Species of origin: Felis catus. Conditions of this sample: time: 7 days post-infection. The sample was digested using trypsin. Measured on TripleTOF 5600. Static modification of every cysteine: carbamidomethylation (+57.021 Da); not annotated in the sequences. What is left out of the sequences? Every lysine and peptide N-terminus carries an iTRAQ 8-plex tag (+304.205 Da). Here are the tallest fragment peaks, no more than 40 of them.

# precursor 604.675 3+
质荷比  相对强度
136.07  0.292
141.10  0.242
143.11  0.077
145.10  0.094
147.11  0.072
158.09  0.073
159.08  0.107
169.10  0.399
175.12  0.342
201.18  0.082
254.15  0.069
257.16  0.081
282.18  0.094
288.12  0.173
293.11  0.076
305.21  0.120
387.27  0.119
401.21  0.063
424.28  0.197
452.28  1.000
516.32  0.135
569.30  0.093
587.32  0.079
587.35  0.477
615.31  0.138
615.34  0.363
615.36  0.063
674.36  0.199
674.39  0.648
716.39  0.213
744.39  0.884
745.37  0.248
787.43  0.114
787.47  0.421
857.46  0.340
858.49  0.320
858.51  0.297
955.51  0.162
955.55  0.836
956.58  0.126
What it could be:
  FYELPALSAEIVR (prob. 0.99)
PTMs: only the fixed ones
Elemental formula: C78[13C]7H134N19[15N]O23
Calculated monoisotopic mass: 1811.0136 Da
Matched intensity: 79%
Bond coverage: 11 of 12
From protein: Ring finger protein 213 (RNF213, A0ABI7Z923)
Organism: Felis catus
Measured neutral mass: 1811.003 Da
Order not fixed by the main ion series: I11-V12
Explained peaks:
* 136.07 = imm. Y
* 141.10 = int. PA-CO
* 158.09 = y1-NH3
* 159.08 = int. SA
* 169.10 = int. PA
* 175.12 = y1
* 257.16 = y2-NH3
* 282.18 = int. LPA
* 288.12 = int. SAE
* 293.11 = int. YE
* 387.27 = y3
* 424.28 = a1
* 452.28 = b1
* 516.32 = y4
* 587.35 = y5
* 615.34 = b2
* 674.39 = y6
* 716.39 = a3
* 744.39 = b3
* 787.47 = y7
* 857.46 = b4
* 858.51 = y8
* 955.55 = y9